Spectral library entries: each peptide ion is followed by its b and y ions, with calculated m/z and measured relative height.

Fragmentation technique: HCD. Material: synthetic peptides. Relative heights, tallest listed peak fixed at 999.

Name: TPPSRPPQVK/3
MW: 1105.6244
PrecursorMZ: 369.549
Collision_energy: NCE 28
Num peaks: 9
147.1128 67 y1
199.1077 89 b2
246.1812 37 y2
406.2429 33 y7(2+)
454.7693 999 y8(2+)
503.2956 172 y9(2+)
568.3453 41 y5
811.4785 33 y7
908.5312 26 y8

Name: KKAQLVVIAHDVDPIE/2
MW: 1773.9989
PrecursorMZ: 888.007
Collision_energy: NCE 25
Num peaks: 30
148.0604 49 y1
257.1972 115 b2
261.1445 63 y2
328.2343 64 b3
358.1973 999 y3
456.2929 44 b4
473.2242 220 y4
544.8506 32 b10(2+)
569.3770 118 b5
602.3641 102 b11(2+)
651.8983 108 b12(2+)
668.4454 194 b6
709.4117 623 b13(2+)
757.9381 186 b14(2+)
767.5138 174 b7
814.4802 617 b15(2+)
823.9592 74 y15(2+)
824.3785 108 y7
880.5978 212 b8
895.4156 203 y8
951.6349 142 b9
1008.4996 102 y9
1088.6938 72 b10
1107.5681 156 y10
1203.7208 71 b11
1206.6365 71 y11
1302.7892 131 b12
1319.7206 41 y12
1417.8162 470 b13
1518.8163 42 y14

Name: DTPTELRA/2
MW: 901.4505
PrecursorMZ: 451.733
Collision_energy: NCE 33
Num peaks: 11
217.0819 143 b2
246.1561 21 y2
295.1689 4 y5(2+)
314.1347 3 b3
343.6952 999 y6(2+)
359.2401 183 y3
394.2191 13 y7(2+)
407.2087 2 b7(2+)
488.2827 216 y4
589.3304 484 y5
686.3832 519 y6